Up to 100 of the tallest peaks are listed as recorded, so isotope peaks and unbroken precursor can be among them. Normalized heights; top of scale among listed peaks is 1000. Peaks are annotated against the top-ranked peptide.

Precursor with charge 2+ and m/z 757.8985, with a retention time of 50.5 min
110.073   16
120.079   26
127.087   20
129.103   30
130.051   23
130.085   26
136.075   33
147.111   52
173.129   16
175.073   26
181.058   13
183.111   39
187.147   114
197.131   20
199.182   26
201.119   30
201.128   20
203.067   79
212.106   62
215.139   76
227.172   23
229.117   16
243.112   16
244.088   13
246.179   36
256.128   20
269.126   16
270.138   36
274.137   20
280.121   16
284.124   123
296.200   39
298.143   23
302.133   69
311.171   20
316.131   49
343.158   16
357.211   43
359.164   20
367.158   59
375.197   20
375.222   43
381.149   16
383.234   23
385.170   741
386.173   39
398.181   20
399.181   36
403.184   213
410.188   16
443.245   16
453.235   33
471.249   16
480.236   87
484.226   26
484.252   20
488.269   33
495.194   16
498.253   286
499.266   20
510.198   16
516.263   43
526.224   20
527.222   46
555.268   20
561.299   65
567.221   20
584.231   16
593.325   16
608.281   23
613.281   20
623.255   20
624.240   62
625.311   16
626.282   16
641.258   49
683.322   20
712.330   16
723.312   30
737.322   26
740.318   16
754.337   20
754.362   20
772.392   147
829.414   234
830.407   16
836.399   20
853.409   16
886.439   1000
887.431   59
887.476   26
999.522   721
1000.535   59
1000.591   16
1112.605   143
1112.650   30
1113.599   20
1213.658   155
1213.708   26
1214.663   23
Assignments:
147.11	y1 +K
246.18	y2 +V
375.22	y3 +E
561.30	y4 +W
772.39	y6 +PN
829.41	y7 +G
886.44	y8 +G
999.52	y9 +L
1112.61	y10 +I
1213.66	y11 +T
203.07	b2 +DS
302.13	b3 +V
403.18	b4 +T
516.26	b5 +I
129.10	y1-18
130.09	y1-17
357.21	y3-18
284.12	b3-18
385.17	b4-18
498.25	b5-18
175.07	a2
274.14	a3
488.27	a5
215.14	internal TI
227.17	internal IL
229.12	internal EV
398.18	internal PNW
527.22	internal PNWE
386.17	b4-18 M+1
1214.66	y11 M+1
ID: DSVTILGGPNWEVK [high, 99%]
Precursor mass error: +3.2 ppm
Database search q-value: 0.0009
Order not fixed by the main ion series: D1-S2, P9-N10

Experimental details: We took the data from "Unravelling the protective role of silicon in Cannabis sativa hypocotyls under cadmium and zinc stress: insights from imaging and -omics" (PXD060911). The biological material was derived from Cannabis sativa. Conditions of this sample: material: hypocotyl; treatment: cadmium + silicon. Proteins were proteolysed with trypsin. Fragmentation by CID; spectra measured on TripleTOF 6600.